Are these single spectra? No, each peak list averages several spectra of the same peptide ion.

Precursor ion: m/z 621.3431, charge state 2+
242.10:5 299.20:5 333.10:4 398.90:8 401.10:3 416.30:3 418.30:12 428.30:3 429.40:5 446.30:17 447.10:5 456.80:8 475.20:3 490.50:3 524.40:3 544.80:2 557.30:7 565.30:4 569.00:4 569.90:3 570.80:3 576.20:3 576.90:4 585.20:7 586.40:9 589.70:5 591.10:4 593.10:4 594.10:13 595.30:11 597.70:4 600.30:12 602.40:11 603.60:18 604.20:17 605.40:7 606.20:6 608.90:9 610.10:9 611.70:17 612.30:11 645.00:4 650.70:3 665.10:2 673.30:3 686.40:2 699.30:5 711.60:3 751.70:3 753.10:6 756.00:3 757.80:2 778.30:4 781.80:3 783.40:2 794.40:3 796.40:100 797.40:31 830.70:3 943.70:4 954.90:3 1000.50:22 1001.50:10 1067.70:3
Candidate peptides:
#1 LQGFPPWQLR (99%)
Modifications: none
Molecular formula: C60H88N16O13
Calculated mass: 1240.6717 Da
Protein match: Dehydrodolichyl diphosphate synthase complex subunit nus1 (nus1, Q9Y7K8)
Residues the ladder does not order: L1-Q2, Q8-R10
Peak annotations: b2 at 242.10; b3 at 299.20; y3 at 416.30; a4 at 418.30; b4-H2O at 428.30; b4 at 446.30; b4+i at 447.10; y4 at 602.40; y5 at 699.30; y6 at 796.40; y6+i at 797.40; y8 at 1000.50; y8+i at 1001.50

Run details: This one is from Schizosaccharomyces pombe. The technique used to fragment the peptides was CID. Fragment masses are of low resolution, good to about 0.5 m/z.